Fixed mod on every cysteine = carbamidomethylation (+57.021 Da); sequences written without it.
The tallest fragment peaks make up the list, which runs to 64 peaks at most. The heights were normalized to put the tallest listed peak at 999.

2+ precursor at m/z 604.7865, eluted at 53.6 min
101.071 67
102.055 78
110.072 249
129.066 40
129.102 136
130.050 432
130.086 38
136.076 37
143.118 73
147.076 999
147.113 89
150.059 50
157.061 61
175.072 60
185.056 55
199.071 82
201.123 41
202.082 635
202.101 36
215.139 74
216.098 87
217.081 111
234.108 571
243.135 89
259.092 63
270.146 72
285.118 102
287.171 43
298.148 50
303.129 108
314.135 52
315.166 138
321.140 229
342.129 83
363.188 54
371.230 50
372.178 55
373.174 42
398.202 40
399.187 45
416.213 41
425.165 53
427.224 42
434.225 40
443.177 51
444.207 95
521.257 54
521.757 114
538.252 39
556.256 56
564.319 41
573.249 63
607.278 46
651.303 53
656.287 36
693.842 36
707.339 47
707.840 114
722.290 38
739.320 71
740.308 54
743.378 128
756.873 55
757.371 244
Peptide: SNIEETTISSQ [99%]
Theoretical neutral mass: 1207.5568 Da; Intensity explained: 61%; Bonds covered: 8 of 10; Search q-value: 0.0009; Protein: Alpha-internexin (INA, Q16352); Residues: 487-497; Taxon: Homo sapiens; Termini: one end was not made by the enzyme
Annotated peaks:
101.071,Q immonium
102.055,E immonium
129.066,y1-H2O
130.050,y1-NH3
147.076,y1
157.061,SS-H2O internal
175.072,SS internal
185.056,b2-NH3
201.123,IS internal
202.082,b2
215.139,TI internal
216.098,y2-H2O
217.081,y2-NH3
234.108,y2
243.135,IE internal
259.092,EE internal
287.171,a3
303.129,y3-H2O
315.166,b3
321.140,y3
372.178,IEE internal
416.213,y4-H2O
434.225,y4
444.207,b4
573.249,b5
656.287,b6-H2O

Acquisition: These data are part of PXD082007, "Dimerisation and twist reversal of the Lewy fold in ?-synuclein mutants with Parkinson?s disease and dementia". The sample was sourced from Homo sapiens. Proteolysis was carried out with trypsin. Method used for fragmentation: HCD.